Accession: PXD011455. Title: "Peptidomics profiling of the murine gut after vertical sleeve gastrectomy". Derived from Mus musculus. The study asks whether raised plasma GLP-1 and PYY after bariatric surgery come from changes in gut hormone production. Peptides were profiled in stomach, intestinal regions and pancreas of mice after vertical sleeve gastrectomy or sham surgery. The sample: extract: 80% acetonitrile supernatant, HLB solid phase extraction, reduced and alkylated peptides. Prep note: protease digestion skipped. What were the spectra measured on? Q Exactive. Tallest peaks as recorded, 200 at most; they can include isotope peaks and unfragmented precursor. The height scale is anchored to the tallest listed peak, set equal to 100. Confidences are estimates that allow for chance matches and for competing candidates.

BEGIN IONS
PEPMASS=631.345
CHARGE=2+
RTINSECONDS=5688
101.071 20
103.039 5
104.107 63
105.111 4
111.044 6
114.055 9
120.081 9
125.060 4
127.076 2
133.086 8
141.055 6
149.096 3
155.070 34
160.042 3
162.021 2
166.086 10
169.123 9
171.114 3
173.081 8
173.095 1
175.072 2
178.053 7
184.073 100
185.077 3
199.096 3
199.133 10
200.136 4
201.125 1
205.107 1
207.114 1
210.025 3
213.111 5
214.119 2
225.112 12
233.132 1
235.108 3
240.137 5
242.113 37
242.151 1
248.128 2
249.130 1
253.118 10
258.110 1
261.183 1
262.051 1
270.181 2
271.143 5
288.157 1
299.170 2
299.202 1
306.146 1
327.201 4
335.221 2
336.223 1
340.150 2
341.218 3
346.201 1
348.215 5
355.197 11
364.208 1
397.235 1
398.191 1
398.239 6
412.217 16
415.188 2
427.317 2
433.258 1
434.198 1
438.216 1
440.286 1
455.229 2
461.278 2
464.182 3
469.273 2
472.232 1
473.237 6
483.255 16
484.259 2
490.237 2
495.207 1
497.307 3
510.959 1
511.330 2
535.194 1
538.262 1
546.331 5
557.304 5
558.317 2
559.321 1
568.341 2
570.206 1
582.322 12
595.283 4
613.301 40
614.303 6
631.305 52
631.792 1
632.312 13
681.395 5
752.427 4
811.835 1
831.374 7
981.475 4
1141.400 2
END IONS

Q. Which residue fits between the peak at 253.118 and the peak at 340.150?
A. A gap of 87.032 fits serine (S), residue mass 87.032.

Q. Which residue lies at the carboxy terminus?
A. The residue is phenylalanine (F).

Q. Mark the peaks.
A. y1 = 166.086, y2 = 253.118, y3 = 340.150, b1 = 114.055, b2 = 242.113, b3 = 355.197, b4 = 412.217, b5 = 483.255, b6 = 582.322, b7 = 681.395, b8 = 752.427, y2-H2O = 235.108, a2 = 214.119, a3 = 327.201, LGA internal = 242.151, AVV internal = 270.181, QLG internal = 299.170, LGAV internal = 341.218, Q immonium = 101.071, F immonium = 120.081, b5 M+1 = 484.259

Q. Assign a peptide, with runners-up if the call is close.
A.
1) [Acetyl]-AQLGAVVAVASSF, 0.99

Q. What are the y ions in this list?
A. y1, y2 and y3.

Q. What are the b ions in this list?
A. b1, b2, b3, b4, b5, b6, b7 and b8.

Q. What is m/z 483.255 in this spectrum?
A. Ion: b5. m/z: 483.255. Corresponds to the first 5 residues (AQLGA), charge 1+.